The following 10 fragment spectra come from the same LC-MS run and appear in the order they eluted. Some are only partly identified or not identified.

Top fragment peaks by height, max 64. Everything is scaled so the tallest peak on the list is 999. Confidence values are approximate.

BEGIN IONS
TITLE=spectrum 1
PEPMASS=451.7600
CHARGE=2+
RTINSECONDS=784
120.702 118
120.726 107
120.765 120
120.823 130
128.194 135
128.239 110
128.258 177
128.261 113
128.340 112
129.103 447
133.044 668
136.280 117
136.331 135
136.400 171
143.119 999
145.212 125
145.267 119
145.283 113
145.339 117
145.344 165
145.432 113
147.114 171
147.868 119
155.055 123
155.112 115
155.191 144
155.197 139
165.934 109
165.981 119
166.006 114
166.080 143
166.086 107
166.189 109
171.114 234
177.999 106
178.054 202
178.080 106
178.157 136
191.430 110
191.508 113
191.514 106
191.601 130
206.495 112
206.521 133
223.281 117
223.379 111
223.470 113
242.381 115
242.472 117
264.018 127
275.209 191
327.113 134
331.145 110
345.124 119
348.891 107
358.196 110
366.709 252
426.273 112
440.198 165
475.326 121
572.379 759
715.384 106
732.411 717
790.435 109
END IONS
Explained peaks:
| m/z | ion |
|---|---|
| 143.119 | a2 |
| 572.379 | y5 |
| 732.411 | y6 |
| 133.044 | immonium C(cam) |
| 129.103 | y1-H2O |
| 366.709 | y6^2 |
| 171.114 | b2 |
| 275.209 | y2 |
| 147.114 | y1 |
| 327.113 | C(+57.02)PS-H2O internal |
| 475.326 | y4 |
| 345.124 | C(+57.02)PS internal |
| 426.273 | PSIK internal |
| 358.196 | y6-NH3^2 |
| 331.145 | b3 |
| 715.384 | y6-NH3 |
Best candidate: AVC(+57.02)PSIKK (0.75)
Neutral mass: 901.505 Da

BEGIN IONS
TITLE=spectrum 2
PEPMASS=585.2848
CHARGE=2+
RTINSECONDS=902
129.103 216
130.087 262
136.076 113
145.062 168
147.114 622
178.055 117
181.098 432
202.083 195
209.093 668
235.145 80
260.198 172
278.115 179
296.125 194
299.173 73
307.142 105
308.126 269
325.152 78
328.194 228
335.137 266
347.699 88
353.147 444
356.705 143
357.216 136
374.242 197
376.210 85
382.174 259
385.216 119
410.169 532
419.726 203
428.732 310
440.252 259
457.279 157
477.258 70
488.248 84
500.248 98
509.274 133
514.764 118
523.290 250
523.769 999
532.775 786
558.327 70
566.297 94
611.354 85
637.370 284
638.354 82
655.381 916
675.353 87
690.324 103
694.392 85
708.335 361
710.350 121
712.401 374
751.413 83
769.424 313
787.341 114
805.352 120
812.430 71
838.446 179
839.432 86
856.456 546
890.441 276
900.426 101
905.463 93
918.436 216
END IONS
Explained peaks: none made
Best candidate: unidentified
Neutral mass: 1168.555 Da

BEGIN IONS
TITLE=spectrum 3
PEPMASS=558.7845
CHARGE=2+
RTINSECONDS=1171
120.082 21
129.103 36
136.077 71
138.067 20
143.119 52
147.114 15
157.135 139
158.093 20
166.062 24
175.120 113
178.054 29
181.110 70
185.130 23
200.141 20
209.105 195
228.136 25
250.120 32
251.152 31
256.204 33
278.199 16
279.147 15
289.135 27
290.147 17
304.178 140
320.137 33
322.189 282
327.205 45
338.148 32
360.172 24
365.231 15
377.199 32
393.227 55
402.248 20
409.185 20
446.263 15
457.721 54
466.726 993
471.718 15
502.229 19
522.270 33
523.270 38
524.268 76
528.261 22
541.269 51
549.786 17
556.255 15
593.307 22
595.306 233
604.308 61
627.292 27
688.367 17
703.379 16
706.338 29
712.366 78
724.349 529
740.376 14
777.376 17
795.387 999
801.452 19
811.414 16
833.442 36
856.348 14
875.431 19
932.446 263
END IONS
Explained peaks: none made
Best candidate: no peptide assigned
Neutral mass: 1115.554 Da

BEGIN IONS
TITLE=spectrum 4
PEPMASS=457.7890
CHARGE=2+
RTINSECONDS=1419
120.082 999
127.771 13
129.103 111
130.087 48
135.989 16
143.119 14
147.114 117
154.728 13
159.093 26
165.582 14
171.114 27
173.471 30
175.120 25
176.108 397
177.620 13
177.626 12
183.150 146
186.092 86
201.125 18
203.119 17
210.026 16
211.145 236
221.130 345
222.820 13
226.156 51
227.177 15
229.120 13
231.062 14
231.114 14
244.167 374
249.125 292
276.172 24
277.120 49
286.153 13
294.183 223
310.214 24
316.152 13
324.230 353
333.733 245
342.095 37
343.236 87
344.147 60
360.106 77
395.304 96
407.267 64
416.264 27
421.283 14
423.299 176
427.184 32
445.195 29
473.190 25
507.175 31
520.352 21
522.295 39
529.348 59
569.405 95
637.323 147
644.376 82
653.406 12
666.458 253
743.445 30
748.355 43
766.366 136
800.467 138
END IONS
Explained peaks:
| m/z | ion |
|---|---|
| 120.082 | immonium F |
| 244.167 | y2 |
| 324.230 | PLI internal |
| 221.130 | a2 |
| 249.125 | b2 |
| 666.458 | y6 |
| 333.733 | y6^2 |
| 211.145 | PL internal |
| 423.299 | PLIV internal |
| 183.150 | PL-CO internal |
| 147.114 | y1 |
| 129.103 | y1-H2O |
| 569.405 | y5 |
| 343.236 | y3 |
| 226.156 | y2-H2O |
| 130.087 | y1-NH3 |
| 310.214 | IVP internal |
| 520.352 | PLIVP internal |
| 227.177 | LI internal |
| 231.114 | b2-H2O |
| 653.406 | b6-H2O |
Best candidate: FTPLIVPK (0.80)
Neutral mass: 913.563 Da
Another precursor seems to contribute: IGVDILQR [z=2] - b2 171.114, y1 175.120, y3 416.264, y4 529.348, y5 644.376, y6 743.445, y7 800.467

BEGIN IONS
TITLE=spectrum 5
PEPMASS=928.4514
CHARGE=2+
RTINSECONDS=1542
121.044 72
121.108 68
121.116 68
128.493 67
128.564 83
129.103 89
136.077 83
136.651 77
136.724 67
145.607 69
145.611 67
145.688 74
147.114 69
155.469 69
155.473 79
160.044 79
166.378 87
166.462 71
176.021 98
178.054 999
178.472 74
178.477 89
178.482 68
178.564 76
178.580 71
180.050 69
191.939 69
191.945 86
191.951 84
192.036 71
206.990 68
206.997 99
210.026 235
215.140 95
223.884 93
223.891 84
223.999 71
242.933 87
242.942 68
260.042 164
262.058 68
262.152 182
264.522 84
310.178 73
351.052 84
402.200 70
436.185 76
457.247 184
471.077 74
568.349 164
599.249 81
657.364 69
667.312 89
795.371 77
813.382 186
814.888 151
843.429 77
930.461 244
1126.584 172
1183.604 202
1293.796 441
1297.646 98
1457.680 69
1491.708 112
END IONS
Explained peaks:
| m/z | ion |
|---|---|
| 930.461 | y8 |
| 1183.604 | y11 |
| 457.247 | y3 |
| 1126.584 | y10 |
| 1297.646 | y12 |
| 129.103 | y1-H2O |
| 136.077 | immonium Y |
| 843.429 | y7 |
| 310.178 | y2 |
| 1457.680 | y13 |
| 147.114 | y1 |
| 657.364 | y5 |
Best candidate: LGVEC(+57.02)NGPVSADTVFYK (0.99)
Elemental formula: C82H126N20O27S
Theoretical neutral mass: 1854.8822 Da
Share of listed intensity explained: 19%
Cleavages seen: 10 of 16
Species: Kuenenia stuttgartiensis
Neutral mass: 1854.888 Da

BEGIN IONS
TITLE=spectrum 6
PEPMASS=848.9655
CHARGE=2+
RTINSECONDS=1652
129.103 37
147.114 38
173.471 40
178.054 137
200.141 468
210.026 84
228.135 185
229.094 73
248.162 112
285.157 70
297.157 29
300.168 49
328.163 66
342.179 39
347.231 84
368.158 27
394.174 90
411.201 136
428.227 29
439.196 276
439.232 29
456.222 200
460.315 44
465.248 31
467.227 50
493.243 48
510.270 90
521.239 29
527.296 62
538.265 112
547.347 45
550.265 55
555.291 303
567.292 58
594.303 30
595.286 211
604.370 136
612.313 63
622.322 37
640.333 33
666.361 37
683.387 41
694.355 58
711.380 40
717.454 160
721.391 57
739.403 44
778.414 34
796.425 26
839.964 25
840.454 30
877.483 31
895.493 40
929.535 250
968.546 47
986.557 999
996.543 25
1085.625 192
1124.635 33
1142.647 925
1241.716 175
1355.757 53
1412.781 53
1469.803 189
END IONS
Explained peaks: none made
Best candidate: unknown
Neutral mass: 1695.916 Da

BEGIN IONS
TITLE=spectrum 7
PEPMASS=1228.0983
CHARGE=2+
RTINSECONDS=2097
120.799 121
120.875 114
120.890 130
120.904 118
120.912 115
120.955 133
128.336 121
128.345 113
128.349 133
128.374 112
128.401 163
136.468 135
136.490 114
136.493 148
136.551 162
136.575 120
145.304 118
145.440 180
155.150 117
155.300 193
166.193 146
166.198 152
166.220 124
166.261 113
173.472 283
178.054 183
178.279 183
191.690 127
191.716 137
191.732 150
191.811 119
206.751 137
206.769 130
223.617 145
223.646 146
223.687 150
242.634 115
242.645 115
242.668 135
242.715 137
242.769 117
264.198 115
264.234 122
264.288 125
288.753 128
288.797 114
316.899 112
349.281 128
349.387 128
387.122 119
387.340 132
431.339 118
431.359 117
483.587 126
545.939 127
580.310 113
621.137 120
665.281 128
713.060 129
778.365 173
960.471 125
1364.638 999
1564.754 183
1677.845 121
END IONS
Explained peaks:
| m/z | ion |
|---|---|
| 1364.638 | y11 |
| 1564.754 | y13 |
| 778.365 | b7 |
| 665.281 | b6 |
| 1677.845 | y14 |
| 580.310 | y4 |
Best candidate: LGYDSEILSIPEDQLSDYLER (0.90)
Elemental formula: C108H167N25O40
Theoretical neutral mass: 2454.1802 Da
Share of listed intensity explained: 18%
Cleavages seen: 5 of 20
Species: Kuenenia stuttgartiensis
Neutral mass: 2454.182 Da

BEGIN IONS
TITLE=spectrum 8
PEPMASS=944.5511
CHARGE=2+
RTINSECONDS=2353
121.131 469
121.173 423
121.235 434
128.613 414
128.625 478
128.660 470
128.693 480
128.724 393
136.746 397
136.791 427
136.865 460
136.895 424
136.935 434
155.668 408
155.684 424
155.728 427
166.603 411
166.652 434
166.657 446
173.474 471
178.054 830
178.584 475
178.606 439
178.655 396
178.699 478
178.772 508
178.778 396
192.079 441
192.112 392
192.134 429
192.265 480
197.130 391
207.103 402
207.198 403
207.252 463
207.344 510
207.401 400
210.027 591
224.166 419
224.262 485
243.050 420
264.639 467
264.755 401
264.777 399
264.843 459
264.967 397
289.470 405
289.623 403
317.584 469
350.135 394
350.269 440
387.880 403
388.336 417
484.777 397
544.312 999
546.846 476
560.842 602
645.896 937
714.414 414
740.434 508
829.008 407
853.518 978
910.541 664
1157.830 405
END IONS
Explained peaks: none made
Best candidate: unidentified
Neutral mass: 1887.088 Da

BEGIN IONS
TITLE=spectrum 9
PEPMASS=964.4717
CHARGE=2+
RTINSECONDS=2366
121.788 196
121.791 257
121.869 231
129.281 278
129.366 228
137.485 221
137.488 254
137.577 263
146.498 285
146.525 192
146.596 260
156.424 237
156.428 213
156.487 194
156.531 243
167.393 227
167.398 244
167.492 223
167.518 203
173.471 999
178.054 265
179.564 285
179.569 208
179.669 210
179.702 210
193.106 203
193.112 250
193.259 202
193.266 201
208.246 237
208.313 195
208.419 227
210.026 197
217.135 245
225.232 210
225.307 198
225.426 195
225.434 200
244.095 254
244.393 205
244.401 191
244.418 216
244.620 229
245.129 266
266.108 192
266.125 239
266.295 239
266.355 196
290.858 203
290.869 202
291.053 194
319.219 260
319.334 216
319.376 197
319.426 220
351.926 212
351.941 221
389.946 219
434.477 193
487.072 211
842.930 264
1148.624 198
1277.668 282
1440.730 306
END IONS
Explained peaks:
| m/z | ion |
|---|---|
| 1440.730 | y12 |
| 1277.668 | y11 |
| 842.930 | y14^2 |
| 244.095 | b2 |
| 1148.624 | y10 |
Best candidate: ENPFYEEFDEILAIAK (0.55)
Neutral mass: 1926.929 Da

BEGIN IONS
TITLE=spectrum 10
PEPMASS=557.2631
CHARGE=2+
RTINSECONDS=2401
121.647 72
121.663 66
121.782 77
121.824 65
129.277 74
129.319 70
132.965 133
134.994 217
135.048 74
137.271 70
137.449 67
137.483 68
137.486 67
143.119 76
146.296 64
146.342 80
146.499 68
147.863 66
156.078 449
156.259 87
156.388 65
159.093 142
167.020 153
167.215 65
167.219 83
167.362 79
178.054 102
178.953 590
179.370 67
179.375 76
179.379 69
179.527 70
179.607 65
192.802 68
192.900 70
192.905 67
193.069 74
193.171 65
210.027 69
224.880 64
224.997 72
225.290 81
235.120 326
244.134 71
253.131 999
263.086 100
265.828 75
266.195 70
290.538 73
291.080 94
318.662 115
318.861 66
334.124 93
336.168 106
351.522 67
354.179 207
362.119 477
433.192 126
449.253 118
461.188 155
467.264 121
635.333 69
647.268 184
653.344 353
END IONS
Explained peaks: none made
Best candidate: unassigned
Neutral mass: 1112.512 Da

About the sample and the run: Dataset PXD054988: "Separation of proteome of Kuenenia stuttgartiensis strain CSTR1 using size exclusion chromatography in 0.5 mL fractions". Sample origin: Candidatus Kuenenia stuttgartensis. Recorded for this sample: run type: fraction series; strain: CSTR1; material: cell extract; extract: size exclusion fraction F3 (0.5 mL); fraction: F3. Proteolysis: trypsin. Fragmentation by HCD; spectra measured on Orbitrap Fusion.